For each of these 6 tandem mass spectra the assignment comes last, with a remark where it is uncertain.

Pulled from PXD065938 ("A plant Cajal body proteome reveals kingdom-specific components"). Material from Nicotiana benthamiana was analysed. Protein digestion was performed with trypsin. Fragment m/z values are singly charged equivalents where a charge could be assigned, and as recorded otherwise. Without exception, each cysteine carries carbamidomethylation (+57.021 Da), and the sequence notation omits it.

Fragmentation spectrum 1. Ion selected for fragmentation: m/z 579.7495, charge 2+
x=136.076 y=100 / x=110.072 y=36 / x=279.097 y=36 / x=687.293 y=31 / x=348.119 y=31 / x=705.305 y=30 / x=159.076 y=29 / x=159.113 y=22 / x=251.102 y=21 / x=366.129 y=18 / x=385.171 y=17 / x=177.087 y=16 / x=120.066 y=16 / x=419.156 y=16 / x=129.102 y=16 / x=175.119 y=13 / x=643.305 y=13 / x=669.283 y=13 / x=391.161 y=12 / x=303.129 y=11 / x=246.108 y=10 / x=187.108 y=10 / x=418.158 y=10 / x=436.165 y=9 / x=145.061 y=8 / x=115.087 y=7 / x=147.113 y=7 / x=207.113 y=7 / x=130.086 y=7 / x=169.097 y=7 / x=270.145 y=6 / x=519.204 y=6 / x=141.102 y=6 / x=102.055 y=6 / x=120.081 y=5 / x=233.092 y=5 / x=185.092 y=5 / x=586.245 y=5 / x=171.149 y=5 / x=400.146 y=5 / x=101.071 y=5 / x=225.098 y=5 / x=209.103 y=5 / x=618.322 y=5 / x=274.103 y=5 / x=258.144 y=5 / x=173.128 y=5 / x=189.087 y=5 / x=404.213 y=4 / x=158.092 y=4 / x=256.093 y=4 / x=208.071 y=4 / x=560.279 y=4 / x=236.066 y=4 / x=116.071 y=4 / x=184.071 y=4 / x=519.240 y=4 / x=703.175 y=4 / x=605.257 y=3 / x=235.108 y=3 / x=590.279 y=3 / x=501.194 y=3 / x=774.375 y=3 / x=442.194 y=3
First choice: not identified
Measured neutral mass: 1157.484 Da

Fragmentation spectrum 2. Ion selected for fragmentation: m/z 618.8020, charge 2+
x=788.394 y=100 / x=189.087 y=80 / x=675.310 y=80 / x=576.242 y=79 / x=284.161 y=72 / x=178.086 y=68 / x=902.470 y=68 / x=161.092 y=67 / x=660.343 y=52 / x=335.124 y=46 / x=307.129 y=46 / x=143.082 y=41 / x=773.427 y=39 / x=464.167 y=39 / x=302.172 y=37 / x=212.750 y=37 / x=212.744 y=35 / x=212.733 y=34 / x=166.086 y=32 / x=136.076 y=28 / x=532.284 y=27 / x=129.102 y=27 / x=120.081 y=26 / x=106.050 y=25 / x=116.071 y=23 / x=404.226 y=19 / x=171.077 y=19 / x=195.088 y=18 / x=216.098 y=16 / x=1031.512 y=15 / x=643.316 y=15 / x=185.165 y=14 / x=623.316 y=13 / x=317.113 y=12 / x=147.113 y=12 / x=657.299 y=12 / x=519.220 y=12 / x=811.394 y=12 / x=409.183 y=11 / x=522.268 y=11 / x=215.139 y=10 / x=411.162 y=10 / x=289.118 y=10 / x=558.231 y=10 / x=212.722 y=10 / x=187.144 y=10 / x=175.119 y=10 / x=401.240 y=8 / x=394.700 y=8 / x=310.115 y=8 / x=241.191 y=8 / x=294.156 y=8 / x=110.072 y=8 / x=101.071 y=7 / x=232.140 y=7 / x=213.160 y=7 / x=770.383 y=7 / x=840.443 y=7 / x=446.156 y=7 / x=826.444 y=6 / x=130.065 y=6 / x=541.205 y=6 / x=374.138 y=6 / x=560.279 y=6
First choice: unidentified
Measured neutral mass: 1235.589 Da

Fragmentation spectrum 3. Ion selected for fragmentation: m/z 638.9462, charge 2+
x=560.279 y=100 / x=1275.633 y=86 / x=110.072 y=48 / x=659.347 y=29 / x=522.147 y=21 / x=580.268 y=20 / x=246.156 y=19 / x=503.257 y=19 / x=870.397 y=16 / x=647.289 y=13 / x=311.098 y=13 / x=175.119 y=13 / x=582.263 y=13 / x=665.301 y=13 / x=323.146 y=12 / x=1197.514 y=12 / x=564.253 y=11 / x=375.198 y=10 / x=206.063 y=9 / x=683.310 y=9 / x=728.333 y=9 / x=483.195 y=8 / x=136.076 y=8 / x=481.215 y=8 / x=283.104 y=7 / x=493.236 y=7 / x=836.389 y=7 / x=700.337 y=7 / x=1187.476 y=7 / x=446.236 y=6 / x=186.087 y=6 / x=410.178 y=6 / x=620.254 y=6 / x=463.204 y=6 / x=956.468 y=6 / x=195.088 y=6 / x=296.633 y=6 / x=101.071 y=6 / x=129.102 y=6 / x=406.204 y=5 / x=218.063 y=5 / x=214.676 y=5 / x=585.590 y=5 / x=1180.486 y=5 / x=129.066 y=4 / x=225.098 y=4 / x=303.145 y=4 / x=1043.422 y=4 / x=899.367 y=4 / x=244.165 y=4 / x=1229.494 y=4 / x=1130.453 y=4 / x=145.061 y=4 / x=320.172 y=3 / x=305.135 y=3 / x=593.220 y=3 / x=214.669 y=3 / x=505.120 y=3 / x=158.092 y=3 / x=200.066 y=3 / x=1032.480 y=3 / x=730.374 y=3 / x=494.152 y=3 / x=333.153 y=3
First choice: no confident match
Measured neutral mass: 1275.878 Da

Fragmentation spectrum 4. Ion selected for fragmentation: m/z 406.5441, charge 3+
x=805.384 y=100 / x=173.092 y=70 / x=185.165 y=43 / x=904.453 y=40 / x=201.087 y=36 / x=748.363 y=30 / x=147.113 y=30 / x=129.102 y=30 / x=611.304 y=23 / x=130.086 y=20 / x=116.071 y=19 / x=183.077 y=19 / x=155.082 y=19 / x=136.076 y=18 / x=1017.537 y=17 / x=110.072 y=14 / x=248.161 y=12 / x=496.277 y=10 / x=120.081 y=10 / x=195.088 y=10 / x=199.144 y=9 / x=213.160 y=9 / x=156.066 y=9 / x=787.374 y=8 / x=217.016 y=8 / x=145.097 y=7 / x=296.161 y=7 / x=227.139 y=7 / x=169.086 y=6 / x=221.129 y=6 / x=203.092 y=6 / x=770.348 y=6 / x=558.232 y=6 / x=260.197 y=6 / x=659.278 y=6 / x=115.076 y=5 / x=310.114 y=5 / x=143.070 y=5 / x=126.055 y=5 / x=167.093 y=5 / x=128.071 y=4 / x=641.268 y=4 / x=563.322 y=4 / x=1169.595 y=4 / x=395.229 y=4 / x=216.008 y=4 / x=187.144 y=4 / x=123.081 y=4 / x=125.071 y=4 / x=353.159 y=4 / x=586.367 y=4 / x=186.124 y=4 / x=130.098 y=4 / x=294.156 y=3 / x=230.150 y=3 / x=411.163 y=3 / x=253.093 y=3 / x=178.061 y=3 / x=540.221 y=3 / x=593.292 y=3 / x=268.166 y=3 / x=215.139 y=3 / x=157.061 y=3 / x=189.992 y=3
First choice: no reliable match
Measured neutral mass: 1216.610 Da

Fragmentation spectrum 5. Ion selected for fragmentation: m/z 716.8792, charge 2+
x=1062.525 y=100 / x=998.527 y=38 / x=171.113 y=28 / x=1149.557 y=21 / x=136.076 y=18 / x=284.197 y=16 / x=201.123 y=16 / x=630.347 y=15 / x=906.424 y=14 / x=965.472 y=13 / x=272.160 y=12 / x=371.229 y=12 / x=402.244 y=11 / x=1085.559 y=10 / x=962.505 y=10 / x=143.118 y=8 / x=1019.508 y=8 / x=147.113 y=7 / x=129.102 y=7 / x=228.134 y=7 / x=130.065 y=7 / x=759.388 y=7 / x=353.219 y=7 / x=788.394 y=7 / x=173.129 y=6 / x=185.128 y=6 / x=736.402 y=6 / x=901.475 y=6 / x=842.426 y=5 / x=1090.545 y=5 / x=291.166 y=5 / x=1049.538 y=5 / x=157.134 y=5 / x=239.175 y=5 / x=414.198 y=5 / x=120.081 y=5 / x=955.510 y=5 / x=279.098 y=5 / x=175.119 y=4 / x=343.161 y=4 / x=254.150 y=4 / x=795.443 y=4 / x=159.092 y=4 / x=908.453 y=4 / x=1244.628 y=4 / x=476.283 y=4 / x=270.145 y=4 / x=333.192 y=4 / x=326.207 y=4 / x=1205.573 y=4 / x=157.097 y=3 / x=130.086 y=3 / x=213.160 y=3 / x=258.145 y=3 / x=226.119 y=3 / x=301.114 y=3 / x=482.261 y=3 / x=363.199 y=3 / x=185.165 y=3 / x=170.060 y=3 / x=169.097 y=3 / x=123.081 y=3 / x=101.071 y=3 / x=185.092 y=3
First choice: VALSPGGDLM[Oxidation]LTSR
ID confidence: confident, 98%
Calculated mass: 1431.7392 Da | Precursor error: +3.3 ppm | Cleavages seen: 9 of 13 | Protein match: glucose-6-phosphate 1-epimerase (LOC104248270, A0A1U7YFB3) | Measured neutral mass: 1431.744 Da
Ions assigned:
143.118: a2
157.097: SP-CO internal
157.134: AL-CO internal
171.113: b2
173.129: LS-CO internal
175.119: y1
185.092: SP internal
185.128: AL internal
201.123: LS internal
254.150: ALS-H2O internal
272.160: ALS internal
284.197: b3
343.161: GGDL internal
353.219: b4-H2O
363.199: y3
371.229: b4
476.283: y4
736.402: y6
901.475: y9-CH4SO
908.453: y8
965.472: y9
998.527: y10-CH4SO
1062.525: y10
1085.559: y11-CH4SO
1149.557: y11
1244.628: y12-H2O

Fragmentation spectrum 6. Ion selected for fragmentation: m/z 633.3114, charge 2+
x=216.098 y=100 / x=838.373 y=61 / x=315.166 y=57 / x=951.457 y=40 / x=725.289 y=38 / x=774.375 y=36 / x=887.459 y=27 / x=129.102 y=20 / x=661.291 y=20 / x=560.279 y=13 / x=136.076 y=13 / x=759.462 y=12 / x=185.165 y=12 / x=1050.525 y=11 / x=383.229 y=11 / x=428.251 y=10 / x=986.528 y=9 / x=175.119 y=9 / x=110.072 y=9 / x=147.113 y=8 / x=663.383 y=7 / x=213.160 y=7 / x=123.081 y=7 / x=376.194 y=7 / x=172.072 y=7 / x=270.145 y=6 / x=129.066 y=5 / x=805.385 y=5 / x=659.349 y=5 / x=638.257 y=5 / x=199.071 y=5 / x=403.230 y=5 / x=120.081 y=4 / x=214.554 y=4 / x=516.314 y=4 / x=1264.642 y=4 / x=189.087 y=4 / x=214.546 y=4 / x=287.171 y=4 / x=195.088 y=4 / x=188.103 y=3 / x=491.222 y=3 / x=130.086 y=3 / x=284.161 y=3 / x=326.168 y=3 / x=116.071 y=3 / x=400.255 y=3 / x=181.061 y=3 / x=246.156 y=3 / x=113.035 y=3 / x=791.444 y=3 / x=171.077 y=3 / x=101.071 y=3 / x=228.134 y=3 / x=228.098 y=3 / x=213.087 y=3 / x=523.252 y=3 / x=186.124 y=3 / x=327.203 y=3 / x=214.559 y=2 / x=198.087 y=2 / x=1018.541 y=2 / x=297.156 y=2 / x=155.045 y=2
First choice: unidentified
Measured neutral mass: 1264.608 Da